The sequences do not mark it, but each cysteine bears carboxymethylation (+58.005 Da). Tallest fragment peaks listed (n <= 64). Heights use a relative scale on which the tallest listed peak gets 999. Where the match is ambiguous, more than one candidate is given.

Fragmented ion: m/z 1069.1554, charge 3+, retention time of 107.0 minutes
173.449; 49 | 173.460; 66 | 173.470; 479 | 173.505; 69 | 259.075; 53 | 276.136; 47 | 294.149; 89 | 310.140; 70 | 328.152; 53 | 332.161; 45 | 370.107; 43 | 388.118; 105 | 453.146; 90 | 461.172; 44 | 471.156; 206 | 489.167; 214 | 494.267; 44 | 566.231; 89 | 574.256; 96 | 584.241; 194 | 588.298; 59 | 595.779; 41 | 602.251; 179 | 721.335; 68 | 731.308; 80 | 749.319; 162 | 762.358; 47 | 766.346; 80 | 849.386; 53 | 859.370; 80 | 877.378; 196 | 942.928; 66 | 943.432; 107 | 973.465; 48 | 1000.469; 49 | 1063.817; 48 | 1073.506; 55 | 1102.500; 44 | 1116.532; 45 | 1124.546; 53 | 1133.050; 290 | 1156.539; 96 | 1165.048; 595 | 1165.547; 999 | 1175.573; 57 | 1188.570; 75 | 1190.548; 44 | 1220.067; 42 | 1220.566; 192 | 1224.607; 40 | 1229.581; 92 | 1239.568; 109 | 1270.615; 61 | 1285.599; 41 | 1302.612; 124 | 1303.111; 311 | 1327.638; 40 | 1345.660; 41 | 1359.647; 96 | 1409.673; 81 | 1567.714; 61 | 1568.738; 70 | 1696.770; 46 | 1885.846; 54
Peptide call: CPETLFQPSFIGMESAGIHETTYNSIM(+15.99)K
Reliability: 0.99
Calculated monoisotopic mass: 3204.4454 Da
Mass error: -0.3 ppm
Intensity explained: 73%
Backbone bonds with an ion: 15 of 27
Order not shown by the fragments: C1-P2, S9-I11, G12-M13, E14-A16, G17-I18, T21-N24, S25-I26, M27-K28
Peak annotations: 294.149 (y_2); 494.267 (y_4); 973.465 (y_8); 1102.500 (y_9); 1239.568 (y_10); 1409.673 (y_12); 1696.770 (y_15); 942.928 (y_17++); 1116.532 (y_20++); 1165.048 (y_21++); 1302.612 (y_23++); 259.075 (b_2); 388.118 (b_3); 489.167 (b_4); 602.251 (b_5); 749.319 (b_6); 877.378 (b_7); 276.136 (y_2-H2O); 1175.573 (y_10-CH4SO); 1133.050 (y_21-CH4SO++); 1156.539 (y_21-NH3++); 1220.067 (y_22-H2O++); 1220.566 (y_22-NH3++); 1270.615 (y_23-CH4SO++); 370.107 (b_3-H2O); 471.156 (b_4-H2O); 584.241 (b_5-H2O); 731.308 (b_6-H2O); 859.370 (b_7-H2O); 461.172 (a_4); 574.256 (a_5); 849.386 (a_7); 310.140 (internal PET-H2O); 328.152 (internal PET); 332.161 (internal PSF); 943.432 (y_17++ iso1); 1165.547 (y_21++ iso1); 1303.111 (y_23++ iso1)

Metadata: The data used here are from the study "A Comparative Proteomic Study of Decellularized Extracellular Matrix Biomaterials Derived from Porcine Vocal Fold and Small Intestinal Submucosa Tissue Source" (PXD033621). Source species: Sus scrofa. Conditions of this sample: material: vocal fold; treatment: decellularized. The protein sample was treated with trypsin for digestion. The mass spectrometer was Orbitrap Fusion.